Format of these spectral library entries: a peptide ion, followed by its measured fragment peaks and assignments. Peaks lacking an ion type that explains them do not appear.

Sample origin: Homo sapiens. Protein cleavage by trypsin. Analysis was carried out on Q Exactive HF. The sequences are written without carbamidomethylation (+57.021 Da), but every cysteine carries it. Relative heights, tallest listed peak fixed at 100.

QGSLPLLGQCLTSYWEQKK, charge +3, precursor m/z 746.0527
101.072:22 (a1)
129.103:84 (y1-H2O)
133.043:24 (Imm-C(cam))
136.076:21 (Imm-Y)
147.113:26 (y1)
159.092:20 (Imm-W)
183.150:65 (int LP-CO)
186.088:29 (b2)
211.145:100 (int LP)
255.108:37 (b3-H2O)
273.117:17 (b3)
299.172:16 (int LGQ)
368.194:89 (b4-H2O)
578.331:28 (b6-H2O)
691.411:21 (b7-H2O)
718.385:64 (y5)
925.973:92 (y15²⁺)
968.484:84 (y7)
1069.540:63 (y8)
1342.631:23 (y10)
1527.717:30 (y12)
Probability: 0.99

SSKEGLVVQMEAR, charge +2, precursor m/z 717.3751
102.056:18 (Imm-E)
147.075:20 (a2)
175.120:21 (y1)
246.156:30 (y2)
634.290:18 (y5)
733.365:70 (y6)
1002.530:100 (y9)
1131.577:41 (y10)
Probability: 0.99

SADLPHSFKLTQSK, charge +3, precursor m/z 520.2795
110.072:53 (Imm-H)
120.081:13 (Imm-F)
129.103:89 (y1-H2O)
130.086:18 (y1-NH3)
131.082:100 (a2)
147.113:66 (y1)
159.076:54 (b2)
234.144:11 (y2)
235.119:51 (int PH)
274.103:47 (b3)
463.252:15 (y4)
538.296:14 (y9²⁺)
586.824:58 (y10²⁺)
938.530:48 (y8)
Probability: 0.99